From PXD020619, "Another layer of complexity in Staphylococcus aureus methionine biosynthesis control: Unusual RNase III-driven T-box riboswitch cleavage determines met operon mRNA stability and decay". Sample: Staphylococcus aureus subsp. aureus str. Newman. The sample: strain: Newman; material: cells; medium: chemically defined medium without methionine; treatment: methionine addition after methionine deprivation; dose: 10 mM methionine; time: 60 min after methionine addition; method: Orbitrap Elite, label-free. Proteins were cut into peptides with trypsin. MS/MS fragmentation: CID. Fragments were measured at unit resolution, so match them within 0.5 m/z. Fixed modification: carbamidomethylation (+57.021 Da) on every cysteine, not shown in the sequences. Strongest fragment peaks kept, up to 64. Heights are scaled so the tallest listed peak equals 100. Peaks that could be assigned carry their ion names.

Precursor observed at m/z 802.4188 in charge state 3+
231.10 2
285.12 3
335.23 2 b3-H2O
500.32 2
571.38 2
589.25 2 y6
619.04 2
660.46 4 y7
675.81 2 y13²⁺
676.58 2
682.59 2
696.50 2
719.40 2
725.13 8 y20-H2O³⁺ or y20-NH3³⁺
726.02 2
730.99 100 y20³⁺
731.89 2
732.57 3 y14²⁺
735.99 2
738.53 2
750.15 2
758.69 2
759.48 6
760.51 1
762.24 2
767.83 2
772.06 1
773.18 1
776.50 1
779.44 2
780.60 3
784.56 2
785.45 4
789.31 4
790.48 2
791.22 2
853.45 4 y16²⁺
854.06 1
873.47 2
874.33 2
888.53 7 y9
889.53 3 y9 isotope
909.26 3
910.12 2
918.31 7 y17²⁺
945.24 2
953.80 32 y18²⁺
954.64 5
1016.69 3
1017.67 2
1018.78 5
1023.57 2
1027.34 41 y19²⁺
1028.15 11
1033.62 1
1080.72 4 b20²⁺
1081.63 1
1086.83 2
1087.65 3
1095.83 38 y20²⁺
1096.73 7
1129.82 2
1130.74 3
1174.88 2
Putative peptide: SKHFAEELLNGYKEVATNAGVK
Probability: 0.99
Modifications: none | Molecular formula: C107H169N29O34 | Monoisotopic mass: 2404.2387 Da | Precursor mass error: -1.7 ppm | Explained intensity: 67% | Bond coverage: 11 of 21 | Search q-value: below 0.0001 | Protein: Putative universal stress protein SAV1710 (SAV1710, Q99TF3) | Position in protein: 60-81 | Taxon: Staphylococcus aureus | Observed mass: 2404.235 Da | Residues the ladder does not order: S1-K2, E7-L8, N10-K13, E14-V15, T17-G20, V21-K22